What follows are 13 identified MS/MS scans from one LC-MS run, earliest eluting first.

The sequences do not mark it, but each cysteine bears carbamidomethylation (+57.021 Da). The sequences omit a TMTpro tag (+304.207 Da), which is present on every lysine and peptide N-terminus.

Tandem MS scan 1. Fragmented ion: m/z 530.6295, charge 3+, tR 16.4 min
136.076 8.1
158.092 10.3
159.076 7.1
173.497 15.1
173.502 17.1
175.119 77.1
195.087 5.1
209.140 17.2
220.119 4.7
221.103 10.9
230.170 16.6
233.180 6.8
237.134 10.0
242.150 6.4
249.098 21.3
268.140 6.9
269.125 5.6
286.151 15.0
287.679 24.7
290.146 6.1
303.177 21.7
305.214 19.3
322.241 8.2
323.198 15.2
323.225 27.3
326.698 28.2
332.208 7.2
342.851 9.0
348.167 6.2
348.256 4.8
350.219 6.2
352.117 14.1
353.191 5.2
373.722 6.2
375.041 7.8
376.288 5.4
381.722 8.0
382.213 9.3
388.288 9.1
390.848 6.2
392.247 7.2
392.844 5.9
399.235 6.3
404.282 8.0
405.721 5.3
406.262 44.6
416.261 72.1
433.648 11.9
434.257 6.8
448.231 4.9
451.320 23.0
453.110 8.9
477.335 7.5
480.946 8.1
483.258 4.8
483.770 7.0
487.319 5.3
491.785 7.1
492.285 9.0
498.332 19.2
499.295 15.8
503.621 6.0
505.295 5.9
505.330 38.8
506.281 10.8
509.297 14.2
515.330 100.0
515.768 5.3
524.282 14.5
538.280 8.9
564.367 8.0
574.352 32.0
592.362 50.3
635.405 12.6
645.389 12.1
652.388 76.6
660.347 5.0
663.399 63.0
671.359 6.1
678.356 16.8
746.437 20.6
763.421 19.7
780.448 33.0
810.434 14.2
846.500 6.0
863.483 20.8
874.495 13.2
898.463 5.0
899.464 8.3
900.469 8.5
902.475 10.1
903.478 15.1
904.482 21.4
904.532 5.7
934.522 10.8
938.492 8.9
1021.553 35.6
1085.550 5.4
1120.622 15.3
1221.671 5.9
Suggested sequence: TVSAM[Oxidation]QHVLQR - secure
Annotated peaks: {"515.33": "y4", "175.12": "y1", "652.39": "y5", "416.26": "y3", "663.40": "b4", "592.36": "b3", "406.26": "b1", "505.33": "b2", "1021.55": "y9-CH4SO", "780.45": "y6", "574.35": "b3-H2O", "326.70": "y5^2", "303.18": "y2", "863.48": "y7-CH4SO", "746.44": "b5-CH4SO", "763.42": "y6-NH3", "305.21": "whole tag", "209.14": "int. HV-CO", "1120.62": "y10-CH4SO", "286.15": "y2-NH3", "509.30": "precursor-CH4SO^3", "810.43": "b5", "874.50": "b6-CH4SO", "635.41": "a4", "645.39": "b4-H2O", "934.52": "y8-CH4SO", "158.09": "y1-NH3", "237.13": "int. HV", "382.21": "y6-NH3^2", "538.28": "b7^2", "938.49": "b6", "564.37": "a3", "477.34": "a2", "159.08": "int. SA", "242.15": "int. LQ", "399.24": "y3-NH3", "350.22": "int. HVL", "1085.55": "y9", "487.32": "b2-H2O"}

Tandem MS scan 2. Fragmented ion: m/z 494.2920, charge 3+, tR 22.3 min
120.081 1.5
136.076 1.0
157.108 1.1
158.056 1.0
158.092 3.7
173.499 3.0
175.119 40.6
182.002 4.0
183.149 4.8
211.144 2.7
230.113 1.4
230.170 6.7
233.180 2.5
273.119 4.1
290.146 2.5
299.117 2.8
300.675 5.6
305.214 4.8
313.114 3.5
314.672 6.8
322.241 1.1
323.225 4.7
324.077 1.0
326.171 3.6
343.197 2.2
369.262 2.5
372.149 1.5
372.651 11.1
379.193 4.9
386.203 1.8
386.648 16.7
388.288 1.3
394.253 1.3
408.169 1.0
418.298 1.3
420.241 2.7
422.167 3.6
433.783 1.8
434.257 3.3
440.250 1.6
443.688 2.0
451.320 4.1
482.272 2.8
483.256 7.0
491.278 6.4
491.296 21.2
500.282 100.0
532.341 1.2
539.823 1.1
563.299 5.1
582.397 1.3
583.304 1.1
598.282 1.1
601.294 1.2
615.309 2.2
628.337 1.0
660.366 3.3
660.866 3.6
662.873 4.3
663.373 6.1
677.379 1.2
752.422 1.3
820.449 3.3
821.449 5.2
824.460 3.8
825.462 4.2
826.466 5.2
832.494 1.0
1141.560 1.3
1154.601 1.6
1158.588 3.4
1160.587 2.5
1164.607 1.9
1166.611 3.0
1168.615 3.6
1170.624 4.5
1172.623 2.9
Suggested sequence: KEDPLDR - secure
Annotated peaks: {"500.28": "y4", "175.12": "y1", "491.30": "b3^2", "483.26": "y4-NH3", "183.15": "int. PL-CO", "305.21": "whole tag", "273.12": "y2-NH3", "158.09": "y1-NH3", "326.17": "int. DPL", "482.27": "y4-H2O", "211.14": "int. PL", "369.26": "b1^2", "290.15": "y2", "615.31": "y5", "433.78": "b2^2", "386.20": "y3-NH3", "539.82": "b4^2", "598.28": "y5-NH3", "157.11": "y1-H2O"}

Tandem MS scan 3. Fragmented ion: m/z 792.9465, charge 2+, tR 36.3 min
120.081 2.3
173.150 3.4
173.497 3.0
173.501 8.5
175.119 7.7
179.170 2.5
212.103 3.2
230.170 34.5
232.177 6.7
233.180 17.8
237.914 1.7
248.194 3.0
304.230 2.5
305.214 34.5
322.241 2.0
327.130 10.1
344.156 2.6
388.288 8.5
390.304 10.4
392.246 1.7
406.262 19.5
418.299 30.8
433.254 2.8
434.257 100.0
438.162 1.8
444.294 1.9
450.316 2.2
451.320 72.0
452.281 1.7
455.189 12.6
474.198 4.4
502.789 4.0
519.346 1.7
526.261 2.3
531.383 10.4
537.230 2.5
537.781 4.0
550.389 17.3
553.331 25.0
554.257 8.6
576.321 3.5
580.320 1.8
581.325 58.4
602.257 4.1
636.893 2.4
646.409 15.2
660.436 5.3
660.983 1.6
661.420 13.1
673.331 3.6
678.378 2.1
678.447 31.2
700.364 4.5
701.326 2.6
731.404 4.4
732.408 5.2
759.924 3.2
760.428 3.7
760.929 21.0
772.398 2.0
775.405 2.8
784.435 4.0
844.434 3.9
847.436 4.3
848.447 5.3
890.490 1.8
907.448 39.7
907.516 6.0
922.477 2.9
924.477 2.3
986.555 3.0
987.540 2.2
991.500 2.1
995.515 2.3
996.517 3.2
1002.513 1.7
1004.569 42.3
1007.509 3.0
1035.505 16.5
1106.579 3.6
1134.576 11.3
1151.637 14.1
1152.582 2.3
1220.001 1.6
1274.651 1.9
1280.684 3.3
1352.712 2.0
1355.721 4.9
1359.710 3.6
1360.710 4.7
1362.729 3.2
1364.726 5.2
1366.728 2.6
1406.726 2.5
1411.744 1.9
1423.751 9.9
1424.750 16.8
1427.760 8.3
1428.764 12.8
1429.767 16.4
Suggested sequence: EFPNDQVK - secure
Annotated peaks: {"434.26": "b1", "451.32": "y1", "581.33": "b2", "1004.57": "y6", "907.45": "b5", "305.21": "whole tag", "678.45": "y3", "553.33": "a2", "406.26": "a1", "550.39": "y2", "1035.51": "b6", "1151.64": "y7", "661.42": "y3-NH3", "455.19": "int. PNDQ", "1134.58": "b7", "327.13": "int. PND", "554.26": "int. PNDQV", "907.52": "y5", "660.44": "y3-H2O", "474.20": "int. FPND", "502.79": "y6^2", "784.44": "precursor-NH3^2", "1106.58": "a7", "576.32": "y7^2", "212.10": "int. PN", "1007.51": "a6", "986.56": "y6-H2O", "120.08": "imm F", "987.54": "y6-NH3", "678.38": "b3", "890.49": "y5-NH3"}

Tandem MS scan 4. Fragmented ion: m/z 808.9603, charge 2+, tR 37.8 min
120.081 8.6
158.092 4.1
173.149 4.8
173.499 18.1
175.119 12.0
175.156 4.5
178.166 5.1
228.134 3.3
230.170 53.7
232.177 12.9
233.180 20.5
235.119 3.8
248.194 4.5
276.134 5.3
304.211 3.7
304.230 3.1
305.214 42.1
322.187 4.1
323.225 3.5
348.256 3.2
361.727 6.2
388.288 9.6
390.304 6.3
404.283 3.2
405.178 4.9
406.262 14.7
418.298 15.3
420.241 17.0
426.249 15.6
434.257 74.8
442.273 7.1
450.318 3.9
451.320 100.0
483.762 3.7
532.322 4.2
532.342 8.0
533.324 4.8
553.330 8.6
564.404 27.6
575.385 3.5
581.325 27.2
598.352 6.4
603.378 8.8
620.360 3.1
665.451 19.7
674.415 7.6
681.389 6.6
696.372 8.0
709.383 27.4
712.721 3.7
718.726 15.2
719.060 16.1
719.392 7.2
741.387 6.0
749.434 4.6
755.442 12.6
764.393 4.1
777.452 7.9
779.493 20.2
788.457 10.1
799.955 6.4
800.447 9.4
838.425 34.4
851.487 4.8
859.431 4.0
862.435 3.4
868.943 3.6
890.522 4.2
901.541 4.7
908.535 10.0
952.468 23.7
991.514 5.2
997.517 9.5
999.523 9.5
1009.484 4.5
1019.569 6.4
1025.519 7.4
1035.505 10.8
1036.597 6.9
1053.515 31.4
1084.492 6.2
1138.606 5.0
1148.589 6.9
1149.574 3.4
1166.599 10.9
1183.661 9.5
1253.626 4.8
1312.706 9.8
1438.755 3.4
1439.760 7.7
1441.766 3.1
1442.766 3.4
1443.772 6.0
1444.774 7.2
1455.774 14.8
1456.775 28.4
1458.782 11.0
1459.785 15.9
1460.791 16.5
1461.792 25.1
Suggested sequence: EFQENTIK - secure
Annotated peaks: {"451.32": "y1", "434.26": "b1", "305.21": "whole tag", "838.43": "b4", "1053.52": "b6", "564.40": "y2", "709.38": "b3", "581.33": "b2", "952.47": "b5", "779.49": "y4", "665.45": "y3", "406.26": "a1", "1166.60": "b7", "1035.51": "b6-H2O", "908.54": "y5", "1183.66": "y7", "800.45": "precursor-NH3^2", "120.08": "imm F", "553.33": "a2", "1025.52": "a6", "1036.60": "y6", "1148.59": "b7-H2O", "681.39": "a3", "799.96": "precursor-H2O^2", "1019.57": "y6-NH3", "276.13": "int. FQ", "1138.61": "a7", "405.18": "int. FQE", "890.52": "y5-H2O", "1149.57": "b7-NH3"}

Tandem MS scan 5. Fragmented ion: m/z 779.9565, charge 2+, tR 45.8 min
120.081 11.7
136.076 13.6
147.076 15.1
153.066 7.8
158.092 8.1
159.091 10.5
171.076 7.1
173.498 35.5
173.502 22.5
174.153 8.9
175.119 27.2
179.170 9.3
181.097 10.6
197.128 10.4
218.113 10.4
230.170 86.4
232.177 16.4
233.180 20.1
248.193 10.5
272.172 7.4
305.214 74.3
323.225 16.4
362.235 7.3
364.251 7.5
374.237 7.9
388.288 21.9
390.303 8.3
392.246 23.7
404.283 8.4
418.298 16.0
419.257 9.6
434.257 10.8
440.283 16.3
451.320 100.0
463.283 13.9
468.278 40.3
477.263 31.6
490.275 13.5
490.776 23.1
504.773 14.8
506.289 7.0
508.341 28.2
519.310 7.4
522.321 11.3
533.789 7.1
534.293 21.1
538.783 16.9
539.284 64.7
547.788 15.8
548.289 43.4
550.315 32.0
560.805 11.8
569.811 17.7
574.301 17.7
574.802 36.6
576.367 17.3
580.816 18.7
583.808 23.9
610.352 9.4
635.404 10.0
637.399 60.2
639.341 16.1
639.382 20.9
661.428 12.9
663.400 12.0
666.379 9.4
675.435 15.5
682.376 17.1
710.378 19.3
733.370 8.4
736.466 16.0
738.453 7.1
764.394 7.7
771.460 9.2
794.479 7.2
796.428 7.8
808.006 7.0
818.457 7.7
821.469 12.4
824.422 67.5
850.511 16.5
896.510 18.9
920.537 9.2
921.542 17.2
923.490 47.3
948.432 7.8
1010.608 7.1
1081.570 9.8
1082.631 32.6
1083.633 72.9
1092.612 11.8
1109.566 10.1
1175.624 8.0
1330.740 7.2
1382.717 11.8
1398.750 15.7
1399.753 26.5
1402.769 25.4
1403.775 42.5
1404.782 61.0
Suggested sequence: SGTIGTVMGK - probable
Annotated peaks: {"451.32": "y1", "305.21": "whole tag", "550.32": "b3", "508.34": "y2", "392.25": "b1", "639.38": "y3", "821.47": "b6", "663.40": "b4", "522.32": "a3", "635.40": "a4", "920.54": "b7", "364.25": "a1", "738.45": "y4"}

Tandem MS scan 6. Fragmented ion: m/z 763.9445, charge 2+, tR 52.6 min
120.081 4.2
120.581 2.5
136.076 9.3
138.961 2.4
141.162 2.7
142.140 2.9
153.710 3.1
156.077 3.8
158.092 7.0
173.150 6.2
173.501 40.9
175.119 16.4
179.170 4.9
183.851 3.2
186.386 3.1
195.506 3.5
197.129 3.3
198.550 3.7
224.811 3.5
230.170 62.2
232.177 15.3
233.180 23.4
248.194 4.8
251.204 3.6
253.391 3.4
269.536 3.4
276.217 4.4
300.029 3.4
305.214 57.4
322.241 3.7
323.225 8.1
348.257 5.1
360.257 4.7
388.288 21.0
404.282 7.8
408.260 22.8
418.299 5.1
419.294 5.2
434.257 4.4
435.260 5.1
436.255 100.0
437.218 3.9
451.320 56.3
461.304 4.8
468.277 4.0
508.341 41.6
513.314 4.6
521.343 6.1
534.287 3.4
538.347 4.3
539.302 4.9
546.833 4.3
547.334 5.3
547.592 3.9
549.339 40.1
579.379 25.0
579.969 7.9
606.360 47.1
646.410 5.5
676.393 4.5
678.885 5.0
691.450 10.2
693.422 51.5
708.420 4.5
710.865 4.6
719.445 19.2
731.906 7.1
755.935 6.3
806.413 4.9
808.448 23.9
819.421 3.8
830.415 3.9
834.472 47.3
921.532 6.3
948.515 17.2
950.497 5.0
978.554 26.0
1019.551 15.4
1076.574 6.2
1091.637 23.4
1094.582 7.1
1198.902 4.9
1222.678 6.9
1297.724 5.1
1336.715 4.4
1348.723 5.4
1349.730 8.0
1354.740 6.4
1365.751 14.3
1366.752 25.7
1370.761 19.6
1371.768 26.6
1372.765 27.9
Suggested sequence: MLGEVGGQK - secure
Annotated peaks: {"436.26": "b1", "305.21": "whole tag", "451.32": "y1", "693.42": "y4", "834.47": "b5", "606.36": "b3", "549.34": "b2", "978.55": "y7", "579.38": "y2", "1091.64": "y8", "408.26": "a1", "948.52": "b7", "921.53": "y6", "1076.57": "b8", "521.34": "a2", "676.39": "y4-NH3"}

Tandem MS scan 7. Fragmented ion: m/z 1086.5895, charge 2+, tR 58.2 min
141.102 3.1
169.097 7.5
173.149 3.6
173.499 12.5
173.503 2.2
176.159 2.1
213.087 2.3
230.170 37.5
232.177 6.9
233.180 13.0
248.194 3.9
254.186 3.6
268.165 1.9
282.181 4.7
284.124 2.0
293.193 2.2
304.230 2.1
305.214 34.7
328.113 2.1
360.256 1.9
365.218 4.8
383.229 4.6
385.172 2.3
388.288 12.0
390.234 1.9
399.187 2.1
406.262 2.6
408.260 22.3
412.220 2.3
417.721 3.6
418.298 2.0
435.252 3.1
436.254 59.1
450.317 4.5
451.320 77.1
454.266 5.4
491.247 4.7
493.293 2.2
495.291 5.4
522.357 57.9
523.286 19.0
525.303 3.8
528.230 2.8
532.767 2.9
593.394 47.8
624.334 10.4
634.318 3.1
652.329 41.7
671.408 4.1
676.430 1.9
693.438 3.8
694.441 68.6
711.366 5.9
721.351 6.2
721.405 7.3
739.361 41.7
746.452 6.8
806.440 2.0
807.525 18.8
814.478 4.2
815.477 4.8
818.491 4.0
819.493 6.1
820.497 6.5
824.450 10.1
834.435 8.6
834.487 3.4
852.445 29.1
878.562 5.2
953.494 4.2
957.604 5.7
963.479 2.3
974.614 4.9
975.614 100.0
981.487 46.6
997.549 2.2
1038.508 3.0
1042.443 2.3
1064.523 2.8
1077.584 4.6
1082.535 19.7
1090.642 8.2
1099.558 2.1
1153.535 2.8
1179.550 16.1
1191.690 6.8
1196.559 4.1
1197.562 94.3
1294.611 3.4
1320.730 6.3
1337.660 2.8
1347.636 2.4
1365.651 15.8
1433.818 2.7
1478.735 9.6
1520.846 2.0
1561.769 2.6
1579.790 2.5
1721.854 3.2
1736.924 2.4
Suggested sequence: MSESLETDPAITAAK - secure
Annotated peaks: {"975.61": "y7", "1197.56": "b8", "451.32": "y1", "694.44": "y4", "436.25": "b1", "522.36": "y2", "593.39": "y3", "981.49": "b6", "652.33": "b3", "739.36": "b4", "305.21": "whole tag", "852.45": "b5", "408.26": "a1", "1082.54": "b7", "523.29": "b2", "807.53": "y5", "1179.55": "b8-H2O", "1365.65": "b10", "624.33": "a3", "824.45": "a5", "1478.74": "b11", "834.44": "b5-H2O", "1090.64": "y8", "169.10": "int. PA", "1191.69": "y9", "1320.73": "y10", "721.35": "b4-H2O", "711.37": "a4", "957.60": "y7-H2O", "495.29": "a2", "454.27": "int. PAITA", "878.56": "y6", "282.18": "int. PAI", "383.23": "int. PAIT", "1077.58": "precursor-H2O^2", "953.49": "a6", "525.30": "int. PAITAA", "1294.61": "b9", "1721.85": "b14", "634.32": "b3-H2O", "141.10": "int. PA-CO", "1337.66": "a10", "1064.52": "b7-H2O", "1433.82": "y11", "1561.77": "b12-H2O", "1579.79": "b12", "1347.64": "b10-H2O", "1736.92": "y14", "963.48": "b6-H2O", "213.09": "int. DP", "385.17": "int. TDPA", "1520.85": "y12", "284.12": "int. DPA", "676.43": "y4-H2O"}

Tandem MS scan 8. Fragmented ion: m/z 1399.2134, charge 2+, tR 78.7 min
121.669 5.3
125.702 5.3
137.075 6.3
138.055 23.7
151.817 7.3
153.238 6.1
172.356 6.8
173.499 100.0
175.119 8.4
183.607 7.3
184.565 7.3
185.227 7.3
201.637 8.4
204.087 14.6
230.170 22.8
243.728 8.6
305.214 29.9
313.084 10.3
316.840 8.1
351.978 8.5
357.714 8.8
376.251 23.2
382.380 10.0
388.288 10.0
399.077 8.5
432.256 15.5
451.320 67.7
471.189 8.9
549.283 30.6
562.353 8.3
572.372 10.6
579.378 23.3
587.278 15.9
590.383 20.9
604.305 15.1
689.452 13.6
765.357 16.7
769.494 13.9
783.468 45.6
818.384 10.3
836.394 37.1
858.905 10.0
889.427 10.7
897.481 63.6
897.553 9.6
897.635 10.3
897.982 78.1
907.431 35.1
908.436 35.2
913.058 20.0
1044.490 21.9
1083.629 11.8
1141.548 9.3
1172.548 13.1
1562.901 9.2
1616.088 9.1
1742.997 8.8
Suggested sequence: EDESAAHQATEIEWLGFQK - secure
Annotated peaks: {"451.32": "y1", "783.47": "y4", "836.39": "b5", "908.44": "b6 M+1", "907.43": "b6", "549.28": "b2", "305.21": "whole tag", "579.38": "y2", "1044.49": "b7", "765.36": "b4", "1172.55": "b8", "889.43": "b6-H2O", "818.38": "b5-H2O", "562.35": "y2-NH3"}

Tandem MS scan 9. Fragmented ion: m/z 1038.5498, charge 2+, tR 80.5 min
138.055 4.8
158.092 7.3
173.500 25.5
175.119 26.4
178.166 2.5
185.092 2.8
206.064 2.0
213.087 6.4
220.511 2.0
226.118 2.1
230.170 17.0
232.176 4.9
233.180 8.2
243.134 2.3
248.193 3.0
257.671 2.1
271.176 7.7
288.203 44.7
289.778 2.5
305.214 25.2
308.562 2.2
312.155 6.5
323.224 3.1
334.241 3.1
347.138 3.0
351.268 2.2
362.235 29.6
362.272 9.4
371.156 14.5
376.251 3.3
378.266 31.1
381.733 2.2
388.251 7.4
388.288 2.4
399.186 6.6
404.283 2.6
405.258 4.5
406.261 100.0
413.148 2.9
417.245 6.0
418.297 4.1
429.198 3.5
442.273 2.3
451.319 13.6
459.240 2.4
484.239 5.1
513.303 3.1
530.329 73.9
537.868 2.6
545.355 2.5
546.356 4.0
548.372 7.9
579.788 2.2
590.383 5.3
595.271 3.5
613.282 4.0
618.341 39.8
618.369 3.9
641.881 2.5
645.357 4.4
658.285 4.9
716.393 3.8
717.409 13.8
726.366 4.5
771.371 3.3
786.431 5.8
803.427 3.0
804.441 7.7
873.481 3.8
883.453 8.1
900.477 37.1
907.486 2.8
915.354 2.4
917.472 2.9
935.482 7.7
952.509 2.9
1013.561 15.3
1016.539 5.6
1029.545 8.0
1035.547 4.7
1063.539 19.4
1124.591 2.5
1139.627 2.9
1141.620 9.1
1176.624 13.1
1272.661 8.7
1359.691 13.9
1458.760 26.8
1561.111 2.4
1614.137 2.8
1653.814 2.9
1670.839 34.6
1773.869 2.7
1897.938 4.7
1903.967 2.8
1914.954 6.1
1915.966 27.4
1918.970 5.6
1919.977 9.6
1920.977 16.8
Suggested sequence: TPDVSMQLPSADLELR - secure
Annotated peaks: {"406.26": "b1", "530.33": "y4", "288.20": "y2", "618.34": "b3", "900.48": "y8", "1670.84": "y15", "378.27": "a1", "1458.76": "y13", "175.12": "y1", "305.21": "whole tag", "1063.54": "b7", "1013.56": "y9", "371.16": "int. PSAD", "1359.69": "y12", "717.41": "b4", "1176.62": "b8", "1141.62": "y10", "1272.66": "y11", "883.45": "y8-NH3", "1029.55": "precursor-H2O^2", "935.48": "b6", "271.18": "y2-NH3", "804.44": "b5", "158.09": "y1-NH3", "399.19": "int. PDVS", "312.16": "int. PDV", "213.09": "int. PD", "417.25": "y3", "786.43": "b5-H2O", "484.24": "int. PSADL", "658.29": "int. PDVSMQ", "1035.55": "a7", "645.36": "y5", "613.28": "int. PSADLE", "716.39": "y6", "429.20": "int. ADLE", "513.30": "y4-NH3", "803.43": "y7", "347.14": "int. SMQ", "917.47": "b6-H2O", "1653.81": "y15-NH3", "185.09": "int. PS", "907.49": "a6", "1124.59": "y10-NH3", "243.13": "int. LE"}

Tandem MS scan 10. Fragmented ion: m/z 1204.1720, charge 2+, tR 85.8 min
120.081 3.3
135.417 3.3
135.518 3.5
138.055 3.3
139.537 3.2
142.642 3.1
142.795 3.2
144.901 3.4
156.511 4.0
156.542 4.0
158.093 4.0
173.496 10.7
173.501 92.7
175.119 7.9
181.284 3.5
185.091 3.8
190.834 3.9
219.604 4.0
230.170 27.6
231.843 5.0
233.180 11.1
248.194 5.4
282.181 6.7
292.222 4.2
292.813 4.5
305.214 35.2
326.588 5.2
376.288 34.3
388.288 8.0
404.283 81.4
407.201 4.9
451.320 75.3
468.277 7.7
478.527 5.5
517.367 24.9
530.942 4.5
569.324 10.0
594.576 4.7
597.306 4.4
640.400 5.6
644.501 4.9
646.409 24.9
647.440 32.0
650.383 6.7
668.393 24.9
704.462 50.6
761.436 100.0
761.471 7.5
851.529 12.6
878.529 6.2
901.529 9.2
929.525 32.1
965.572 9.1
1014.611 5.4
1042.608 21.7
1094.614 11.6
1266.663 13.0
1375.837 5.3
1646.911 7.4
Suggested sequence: VLEDPAIVGDENFGPVK - secure
Annotated peaks: {"761.44": "b4", "404.28": "b1", "451.32": "y1", "704.46": "y4", "305.21": "whole tag", "376.29": "a1", "929.53": "b6", "647.44": "y3", "517.37": "b2", "646.41": "b3", "1042.61": "b7", "1266.66": "y9", "851.53": "y5", "1094.61": "y7", "901.53": "a6", "965.57": "y6", "1646.91": "y13", "282.18": "int. PAI", "1014.61": "a7", "120.08": "imm F"}

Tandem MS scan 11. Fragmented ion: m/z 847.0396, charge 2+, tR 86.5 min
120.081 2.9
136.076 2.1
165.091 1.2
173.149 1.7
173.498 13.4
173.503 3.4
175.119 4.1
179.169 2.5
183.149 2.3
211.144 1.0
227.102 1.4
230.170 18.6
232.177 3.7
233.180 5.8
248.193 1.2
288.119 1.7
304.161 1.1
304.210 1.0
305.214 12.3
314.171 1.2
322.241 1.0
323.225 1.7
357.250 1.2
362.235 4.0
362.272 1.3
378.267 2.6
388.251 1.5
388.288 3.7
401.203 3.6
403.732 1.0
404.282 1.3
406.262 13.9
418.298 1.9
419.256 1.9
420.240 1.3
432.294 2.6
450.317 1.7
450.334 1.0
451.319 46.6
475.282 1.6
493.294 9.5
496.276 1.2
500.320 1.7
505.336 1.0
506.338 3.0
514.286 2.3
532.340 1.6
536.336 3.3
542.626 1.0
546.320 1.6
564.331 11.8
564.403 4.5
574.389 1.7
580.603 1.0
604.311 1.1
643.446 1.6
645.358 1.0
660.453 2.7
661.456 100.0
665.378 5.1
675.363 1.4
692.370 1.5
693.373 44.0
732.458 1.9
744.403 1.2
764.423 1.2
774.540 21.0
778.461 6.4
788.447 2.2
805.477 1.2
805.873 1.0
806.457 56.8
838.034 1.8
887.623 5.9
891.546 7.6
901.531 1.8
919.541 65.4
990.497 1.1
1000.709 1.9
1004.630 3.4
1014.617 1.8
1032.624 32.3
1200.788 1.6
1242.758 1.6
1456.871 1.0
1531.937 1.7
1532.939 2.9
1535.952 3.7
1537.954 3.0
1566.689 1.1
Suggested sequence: TSAELLLPIK - secure
Annotated peaks: {"661.46": "y3", "919.54": "b6", "806.46": "b5", "451.32": "y1", "693.37": "b4", "1032.62": "b7", "774.54": "y4", "406.26": "b1", "305.21": "whole tag", "564.33": "b3", "493.29": "b2", "891.55": "a6", "778.46": "a5", "887.62": "y5", "665.38": "a4", "564.40": "y2", "401.20": "int. SAEL", "1004.63": "a7", "536.34": "a3", "378.27": "a1", "183.15": "int. LP-CO", "788.45": "b5-H2O", "1000.71": "y6", "901.53": "b6-H2O", "1014.62": "b7-H2O", "838.03": "precursor-H2O^2", "288.12": "int. SAE", "1200.79": "y8", "475.28": "b2-H2O", "643.45": "y3-H2O", "546.32": "b3-H2O", "1242.76": "b9", "675.36": "b4-H2O", "314.17": "int. AEL", "211.14": "int. LP"}

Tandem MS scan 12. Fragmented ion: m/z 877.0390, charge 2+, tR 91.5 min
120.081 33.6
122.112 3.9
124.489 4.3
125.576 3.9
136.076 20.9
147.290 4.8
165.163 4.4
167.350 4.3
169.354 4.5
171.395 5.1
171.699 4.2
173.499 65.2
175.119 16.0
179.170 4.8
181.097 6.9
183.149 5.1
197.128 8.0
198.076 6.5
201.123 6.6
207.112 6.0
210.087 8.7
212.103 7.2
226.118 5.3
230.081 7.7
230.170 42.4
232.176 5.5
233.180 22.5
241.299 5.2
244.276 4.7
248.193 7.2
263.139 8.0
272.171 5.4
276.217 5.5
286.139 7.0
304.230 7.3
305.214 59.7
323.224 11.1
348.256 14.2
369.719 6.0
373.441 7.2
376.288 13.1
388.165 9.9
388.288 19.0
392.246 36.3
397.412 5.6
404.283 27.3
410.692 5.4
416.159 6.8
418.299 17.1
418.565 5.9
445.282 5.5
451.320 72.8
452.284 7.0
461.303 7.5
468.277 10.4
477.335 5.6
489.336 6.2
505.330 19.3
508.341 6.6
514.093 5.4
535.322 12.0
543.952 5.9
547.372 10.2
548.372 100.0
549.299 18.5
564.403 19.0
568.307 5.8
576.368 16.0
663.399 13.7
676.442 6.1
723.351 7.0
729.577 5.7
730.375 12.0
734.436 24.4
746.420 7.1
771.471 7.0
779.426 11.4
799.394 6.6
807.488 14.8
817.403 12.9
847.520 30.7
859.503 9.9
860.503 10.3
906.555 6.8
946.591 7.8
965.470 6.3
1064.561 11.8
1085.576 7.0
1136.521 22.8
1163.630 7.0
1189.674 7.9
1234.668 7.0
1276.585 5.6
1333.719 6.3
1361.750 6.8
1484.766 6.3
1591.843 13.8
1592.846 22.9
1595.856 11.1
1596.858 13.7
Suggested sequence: SIASAIVNELK - secure
Annotated peaks: {"548.37": "a3", "451.32": "y1", "305.21": "whole tag", "392.25": "b1", "847.52": "b6", "734.44": "b5", "505.33": "b2", "564.40": "y2", "576.37": "b3", "807.49": "y4", "663.40": "b4", "547.37": "y2-NH3", "1189.67": "b9", "946.59": "b7", "906.56": "y5", "477.34": "a2"}

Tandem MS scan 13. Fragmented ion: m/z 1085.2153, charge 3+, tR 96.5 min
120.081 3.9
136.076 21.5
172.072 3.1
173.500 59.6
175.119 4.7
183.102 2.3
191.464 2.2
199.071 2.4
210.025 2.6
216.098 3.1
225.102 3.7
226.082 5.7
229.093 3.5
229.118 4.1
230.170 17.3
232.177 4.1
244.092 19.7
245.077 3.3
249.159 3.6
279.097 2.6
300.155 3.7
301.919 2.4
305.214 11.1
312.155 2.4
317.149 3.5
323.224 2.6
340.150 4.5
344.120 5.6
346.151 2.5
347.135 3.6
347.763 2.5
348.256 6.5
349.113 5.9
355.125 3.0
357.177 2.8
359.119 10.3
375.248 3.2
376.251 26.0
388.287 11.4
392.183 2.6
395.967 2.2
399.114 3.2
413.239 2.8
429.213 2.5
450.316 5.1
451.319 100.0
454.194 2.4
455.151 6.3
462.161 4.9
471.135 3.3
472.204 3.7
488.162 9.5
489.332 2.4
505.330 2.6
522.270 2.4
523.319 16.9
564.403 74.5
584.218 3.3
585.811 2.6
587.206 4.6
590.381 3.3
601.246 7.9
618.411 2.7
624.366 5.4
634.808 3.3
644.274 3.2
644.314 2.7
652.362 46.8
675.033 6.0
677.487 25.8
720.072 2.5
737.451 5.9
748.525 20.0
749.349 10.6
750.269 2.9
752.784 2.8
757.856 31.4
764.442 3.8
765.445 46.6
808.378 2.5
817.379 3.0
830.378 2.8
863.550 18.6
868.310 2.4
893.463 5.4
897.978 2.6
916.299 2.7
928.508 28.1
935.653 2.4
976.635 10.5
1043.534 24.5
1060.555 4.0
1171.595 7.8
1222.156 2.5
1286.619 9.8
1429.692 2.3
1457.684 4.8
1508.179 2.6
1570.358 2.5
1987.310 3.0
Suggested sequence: AFELYDQDGNGYIDENELDALLK - secure
Annotated peaks: {"451.32": "y1", "564.40": "y2", "652.36": "b3", "765.45": "b4", "928.51": "b5", "376.25": "b1", "677.49": "y3", "1043.53": "b6", "136.08": "imm Y", "748.53": "y4", "244.09": "int. DQ", "863.55": "y5", "523.32": "b2", "305.21": "whole tag", "976.64": "y6", "359.12": "int. DQD", "1286.62": "b8", "488.16": "int. DENE", "1171.60": "b7", "348.26": "a1", "737.45": "a4", "344.12": "int. DGNG", "624.37": "a3", "1457.68": "b10", "229.12": "int. ID", "120.08": "imm F", "472.20": "int. IDEN", "300.16": "int. LDA", "229.09": "int. GNG", "245.08": "int. DE", "172.07": "int. GN", "216.10": "int. DQ-CO", "413.24": "int. LDAL", "357.18": "int. NEL", "279.10": "int. YD", "392.18": "int. LYD", "1429.69": "a10"}

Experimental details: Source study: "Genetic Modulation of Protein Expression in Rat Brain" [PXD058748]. Sampled organism(s): Rattus norvegicus. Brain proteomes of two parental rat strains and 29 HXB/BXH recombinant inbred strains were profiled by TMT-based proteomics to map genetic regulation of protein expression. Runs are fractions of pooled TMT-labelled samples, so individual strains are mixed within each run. Conditions of this sample: material: whole brain. Cleavage enzyme: trypsin. Recorded with HCD fragmentation (instrument: Orbitrap Fusion).